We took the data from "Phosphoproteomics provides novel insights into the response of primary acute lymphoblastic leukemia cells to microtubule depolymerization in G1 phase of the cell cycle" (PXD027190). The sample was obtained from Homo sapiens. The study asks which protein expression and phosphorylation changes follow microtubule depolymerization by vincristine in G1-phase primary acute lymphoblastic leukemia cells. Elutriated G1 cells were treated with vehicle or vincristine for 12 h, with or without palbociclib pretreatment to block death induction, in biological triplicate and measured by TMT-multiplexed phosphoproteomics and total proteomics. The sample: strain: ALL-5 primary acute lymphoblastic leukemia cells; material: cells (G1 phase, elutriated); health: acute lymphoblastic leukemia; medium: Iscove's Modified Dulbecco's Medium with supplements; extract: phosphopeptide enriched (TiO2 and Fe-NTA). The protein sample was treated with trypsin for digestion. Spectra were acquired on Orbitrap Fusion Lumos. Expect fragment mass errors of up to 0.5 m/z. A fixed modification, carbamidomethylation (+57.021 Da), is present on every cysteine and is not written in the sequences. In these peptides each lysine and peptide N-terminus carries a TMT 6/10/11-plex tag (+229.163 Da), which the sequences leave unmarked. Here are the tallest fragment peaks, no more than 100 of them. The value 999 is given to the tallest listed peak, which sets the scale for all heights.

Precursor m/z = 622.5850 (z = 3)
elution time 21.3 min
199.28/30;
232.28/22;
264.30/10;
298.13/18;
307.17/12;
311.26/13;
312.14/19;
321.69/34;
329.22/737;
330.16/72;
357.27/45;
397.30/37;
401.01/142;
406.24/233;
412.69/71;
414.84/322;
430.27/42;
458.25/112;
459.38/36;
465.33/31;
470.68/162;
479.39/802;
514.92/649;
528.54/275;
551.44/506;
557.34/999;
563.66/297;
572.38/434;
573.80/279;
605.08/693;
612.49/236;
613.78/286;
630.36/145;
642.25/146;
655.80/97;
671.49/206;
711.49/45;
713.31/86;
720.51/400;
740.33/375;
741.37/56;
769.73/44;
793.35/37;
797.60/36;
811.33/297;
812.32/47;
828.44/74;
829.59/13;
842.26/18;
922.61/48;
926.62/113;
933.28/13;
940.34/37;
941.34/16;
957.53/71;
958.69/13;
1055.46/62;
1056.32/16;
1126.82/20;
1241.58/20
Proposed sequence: AESIS(+79.97)EEADS(+79.97)EPGR, probability 0.60 or AES(+79.97)ISEEADS(+79.97)EPGR, probability 0.40
Protein match: Bromodomain and WD repeat-containing protein 1 (BRWD1, Q9NSI6)
Position in protein: 1784-1797
Taxon: Homo sapiens
Observed mass: 1864.733 Da
Fragment assignments, taking the likeliest candidate: 232.28 (y2), 329.22 (y3), 458.25 (y4), 740.33 (y6), 811.33 (y7), 406.24 (y7(2+)), 940.34 (y8), 470.68 (y8(2+)), 430.27 (b2), 630.36 (b4), 926.62 (b6), 1055.46 (b7), 528.54 (b7(2+)), 563.66 (b8(2+)), 1241.58 (b9), 642.25 (y6-H3PO4), 321.69 (y6-H3PO4(2+)), 713.31 (y7-H3PO4), 793.35 (y7-H2O), 357.27 (y7-H3PO4(2+)), 397.30 (y7-H2O(2+)), 828.44 (b6-H3PO4), 957.53 (b7-H3PO4), 479.39 (b7-H3PO4(2+)), 514.92 (b8-H3PO4(2+)), 572.38 (b9-H3PO4(2+)), 655.80 (b10-H3PO4(2+)), 720.51 (b11-H3PO4(2+)), 797.60 (b13-H3PO4(2+)), 612.49 (b9-H2O(2+) or b4-H2O), 459.38 (y4+i), 741.37 (y6+i), 812.32 (y7+i), 829.59 (b6-H3PO4+i), 941.34 (y8+i), 958.69 (b7-H3PO4+i), 1056.32 (b7+i)